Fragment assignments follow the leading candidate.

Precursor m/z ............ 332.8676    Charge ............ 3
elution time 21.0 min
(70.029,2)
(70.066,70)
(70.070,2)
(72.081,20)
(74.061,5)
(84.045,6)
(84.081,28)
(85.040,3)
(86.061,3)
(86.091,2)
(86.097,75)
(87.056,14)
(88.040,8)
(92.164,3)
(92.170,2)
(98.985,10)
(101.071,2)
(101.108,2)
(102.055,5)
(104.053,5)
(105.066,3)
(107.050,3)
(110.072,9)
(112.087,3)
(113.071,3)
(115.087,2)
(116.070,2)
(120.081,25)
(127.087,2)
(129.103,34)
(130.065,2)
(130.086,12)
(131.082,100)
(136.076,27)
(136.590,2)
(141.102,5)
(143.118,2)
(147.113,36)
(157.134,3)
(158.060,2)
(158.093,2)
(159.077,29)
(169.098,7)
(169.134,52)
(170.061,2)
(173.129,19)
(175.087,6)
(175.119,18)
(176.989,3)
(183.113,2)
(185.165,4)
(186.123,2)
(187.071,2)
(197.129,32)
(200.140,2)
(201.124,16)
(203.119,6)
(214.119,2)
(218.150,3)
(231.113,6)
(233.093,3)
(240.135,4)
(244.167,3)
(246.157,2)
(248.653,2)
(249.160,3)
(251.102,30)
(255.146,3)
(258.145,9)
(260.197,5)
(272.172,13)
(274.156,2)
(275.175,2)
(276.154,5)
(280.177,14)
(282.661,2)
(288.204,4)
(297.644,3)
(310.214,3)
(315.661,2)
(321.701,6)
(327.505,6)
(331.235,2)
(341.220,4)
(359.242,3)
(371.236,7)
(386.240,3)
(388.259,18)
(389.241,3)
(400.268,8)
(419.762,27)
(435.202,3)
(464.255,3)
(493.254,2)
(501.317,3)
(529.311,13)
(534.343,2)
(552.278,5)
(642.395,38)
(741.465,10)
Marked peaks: 175.119: y1, 272.172: y2, 136.590: y2(2+), 400.268: y3, 529.311: y4, 642.395: y5, 321.701: y5(2+), 741.465: y6, 371.236: y6(2+), 419.762: y7(2+), 280.177: y7(3+), 159.077: b2, 158.093: y1-NH3, 255.146: y2-NH3, 131.082: a2, 141.102: int. AP-CO, 169.098: int. AP, 169.134: int. PV-CO, 197.129: int. PV, 240.135: int. EK-H2O, 258.145: int. EK, 310.214: int. PVI, 70.066: imm. P, 72.081: imm. V, 84.045: imm. E-H2O, 84.081: imm. K-NH3, 86.097: imm. L/I, 101.108: imm. K, 102.055: imm. E, 112.087: imm. R-NH3
Call: SAPVIEKPR (prob. 99%)
PTMs: none
Formula: C44H77N13O13
Calculated mass: 995.5764 Da
Mass error: +4.6 ppm
Matched intensity: 59%
Protein: WAS/WASL-interacting protein family member 2 (Wipf2, Q6PEV3)
Location: 60-68
Species: Mus musculus
Precursor neutral mass: 995.581 Da
Stretches of unproven order: S1-A2

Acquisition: Taxon: Mus musculus. Sample details: material: brain tryptic digest; dose: 100 ng peptide injected. The digesting enzyme was trypsin. The instrument was Q Exactive, and the fragmentation method was HCD.